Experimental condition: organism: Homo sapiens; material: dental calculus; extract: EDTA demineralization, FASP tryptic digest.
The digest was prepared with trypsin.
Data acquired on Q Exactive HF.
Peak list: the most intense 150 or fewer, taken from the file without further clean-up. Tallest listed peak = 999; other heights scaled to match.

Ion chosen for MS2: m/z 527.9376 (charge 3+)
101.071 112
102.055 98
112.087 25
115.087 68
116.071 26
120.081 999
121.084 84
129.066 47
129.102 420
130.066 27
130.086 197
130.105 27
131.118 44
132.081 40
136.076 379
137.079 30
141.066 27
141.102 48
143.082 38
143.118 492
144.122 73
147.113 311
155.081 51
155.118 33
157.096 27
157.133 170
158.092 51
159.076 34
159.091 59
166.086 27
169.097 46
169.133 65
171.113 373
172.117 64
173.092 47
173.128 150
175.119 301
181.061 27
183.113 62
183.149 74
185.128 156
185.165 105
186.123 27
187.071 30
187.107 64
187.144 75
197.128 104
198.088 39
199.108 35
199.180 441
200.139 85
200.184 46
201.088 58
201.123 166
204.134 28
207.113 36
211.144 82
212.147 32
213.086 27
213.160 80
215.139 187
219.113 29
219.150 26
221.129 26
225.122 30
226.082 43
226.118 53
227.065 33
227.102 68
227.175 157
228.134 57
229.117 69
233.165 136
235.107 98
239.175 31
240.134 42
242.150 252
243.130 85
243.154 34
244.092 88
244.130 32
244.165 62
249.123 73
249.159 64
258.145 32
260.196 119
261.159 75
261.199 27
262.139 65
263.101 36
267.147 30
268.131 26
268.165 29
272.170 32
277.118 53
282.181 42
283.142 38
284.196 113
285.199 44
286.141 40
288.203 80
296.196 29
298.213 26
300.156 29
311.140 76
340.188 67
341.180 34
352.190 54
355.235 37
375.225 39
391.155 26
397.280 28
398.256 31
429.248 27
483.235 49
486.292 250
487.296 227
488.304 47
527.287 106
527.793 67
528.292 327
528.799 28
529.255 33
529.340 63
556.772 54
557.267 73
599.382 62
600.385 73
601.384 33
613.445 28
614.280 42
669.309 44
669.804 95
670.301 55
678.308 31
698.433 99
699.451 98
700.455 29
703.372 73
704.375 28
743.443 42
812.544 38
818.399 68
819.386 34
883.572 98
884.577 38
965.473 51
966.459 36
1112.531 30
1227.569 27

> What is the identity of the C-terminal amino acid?
K, that is, lysine.

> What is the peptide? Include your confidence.
LLQDFFN(deam)GRDLN(deam)K
Est. probability: 99%

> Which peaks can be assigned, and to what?
120.081 → imm F
199.180 → a2
129.102 → y1-H2O
147.113 → y1
130.086 → y1-NH3
227.175 → b2
101.071 → imm Q
669.804 → y11-NH3^2+
121.084 → imm F isotope
703.372 → y6
818.399 → y7
262.139 → y2
670.301 → y11-NH3^2+ isotope
352.190 → y6^2+
556.772 → y9^2+
965.473 → y8
483.235 → y8^2+
200.184 → a2 isotope
669.309 → y11-H2O^2+
614.280 → y10^2+
375.225 → y3
355.235 → b3
244.130 → y2-H2O
678.308 → y11^2+
1112.531 → y9
704.375 → y6 isotope
130.105 → y1-H2O isotope
1227.569 → y10
112.087 → imm R-NH3